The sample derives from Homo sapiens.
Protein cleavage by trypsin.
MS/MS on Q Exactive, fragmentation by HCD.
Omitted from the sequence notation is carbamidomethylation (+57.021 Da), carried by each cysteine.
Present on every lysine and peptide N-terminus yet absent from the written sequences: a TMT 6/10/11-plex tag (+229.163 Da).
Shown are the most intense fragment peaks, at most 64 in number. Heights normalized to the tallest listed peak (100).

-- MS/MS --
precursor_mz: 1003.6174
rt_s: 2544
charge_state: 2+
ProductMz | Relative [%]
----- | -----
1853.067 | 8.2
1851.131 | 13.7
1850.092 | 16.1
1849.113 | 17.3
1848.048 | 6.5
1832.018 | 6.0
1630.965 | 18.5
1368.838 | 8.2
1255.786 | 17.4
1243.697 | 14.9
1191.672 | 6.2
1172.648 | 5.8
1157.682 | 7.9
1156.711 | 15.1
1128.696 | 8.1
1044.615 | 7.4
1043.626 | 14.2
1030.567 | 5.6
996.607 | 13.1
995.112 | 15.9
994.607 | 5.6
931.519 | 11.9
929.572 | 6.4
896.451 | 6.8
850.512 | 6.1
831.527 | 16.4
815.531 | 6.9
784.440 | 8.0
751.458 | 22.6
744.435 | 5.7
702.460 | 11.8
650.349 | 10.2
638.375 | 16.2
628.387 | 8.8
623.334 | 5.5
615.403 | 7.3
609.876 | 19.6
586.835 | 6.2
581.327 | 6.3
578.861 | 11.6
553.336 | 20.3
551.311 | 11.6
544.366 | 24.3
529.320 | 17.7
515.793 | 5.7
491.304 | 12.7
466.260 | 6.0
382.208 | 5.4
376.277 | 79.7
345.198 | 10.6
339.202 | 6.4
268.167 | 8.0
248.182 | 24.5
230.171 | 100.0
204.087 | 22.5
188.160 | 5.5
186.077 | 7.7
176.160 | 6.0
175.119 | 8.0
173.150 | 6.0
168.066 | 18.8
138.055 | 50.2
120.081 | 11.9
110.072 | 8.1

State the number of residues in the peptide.
It has 11 residues.

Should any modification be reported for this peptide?
No modification to report.

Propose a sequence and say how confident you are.
DKLNNLVLFDK 99%

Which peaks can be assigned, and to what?
whole tag at 230.17 | y1 at 376.28 | y4 at 751.46 | b10 at 1630.97 | b7 at 1255.79 | y10++ at 831.53 | y3 at 638.38 | precursor-NH3++ at 995.11 | b6 at 1156.71 | b5 at 1043.63 | y2 at 491.30 | immonium F at 120.08 | b2 at 702.46 | b6++ at 578.86 | b1 at 345.20 | b7++ at 628.39 | b8 at 1368.84 | b3 at 815.53 | b4 at 929.57 | y5 at 850.51 | precursor-H2O++ at 994.61

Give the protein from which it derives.
Small ribosomal subunit protein eS25 (RPS25, P62851), residues 42 to 52.

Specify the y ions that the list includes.
y1, y2, y3, y4, y5 and y10.

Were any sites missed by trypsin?
The peptide has 1, after K2.

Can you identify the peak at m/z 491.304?
m/z 491.304 represents y2, namely the last 2 residues (DK), charge 1+.